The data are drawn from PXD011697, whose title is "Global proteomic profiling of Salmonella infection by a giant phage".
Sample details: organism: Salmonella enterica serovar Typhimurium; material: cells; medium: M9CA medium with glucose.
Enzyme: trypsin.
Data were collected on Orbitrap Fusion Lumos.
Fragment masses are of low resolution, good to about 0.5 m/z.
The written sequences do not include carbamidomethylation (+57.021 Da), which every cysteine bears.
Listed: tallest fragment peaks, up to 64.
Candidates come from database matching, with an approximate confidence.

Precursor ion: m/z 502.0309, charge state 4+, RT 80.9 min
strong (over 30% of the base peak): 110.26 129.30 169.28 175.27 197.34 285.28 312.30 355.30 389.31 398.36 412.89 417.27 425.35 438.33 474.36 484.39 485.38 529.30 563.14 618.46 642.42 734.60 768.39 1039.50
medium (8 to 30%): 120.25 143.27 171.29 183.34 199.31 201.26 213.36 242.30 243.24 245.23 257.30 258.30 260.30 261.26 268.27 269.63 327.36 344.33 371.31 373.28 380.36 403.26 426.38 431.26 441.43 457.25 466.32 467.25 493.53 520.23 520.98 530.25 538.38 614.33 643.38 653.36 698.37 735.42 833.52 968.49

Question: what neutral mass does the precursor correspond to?
2004.094 Da, where the mass equals 4 times (m/z − 1.00728).

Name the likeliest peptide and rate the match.
HFLMIKPVASLDDILHR
Confidence: 0.99

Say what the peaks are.
imm H = 110.26, imm F = 120.25, b2^2+ = 143.27, y1 = 175.27, y3^2+ = 213.36, a2 = 257.30, b2 = 285.28, y2 = 312.30, y5^2+ = 327.36, b3-H2O or y10^3+ = 380.36, b3 = 398.36, y11^3+ = 412.89, y3 = 425.35, y3 M+1 = 426.38, y7^2+ = 441.43, y9^2+ or y4-H2O = 520.23, b4 = 529.30, b4 M+1 = 530.25, y4 = 538.38, b10^2+ = 563.14, y11^2+ = 618.46, b5 = 642.42, b5 M+1 = 643.38, y5 = 653.36, b13^2+ = 734.60, y6 = 768.39, y8 = 968.49, y9 = 1039.50

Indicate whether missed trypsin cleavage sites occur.
The peptide contains none.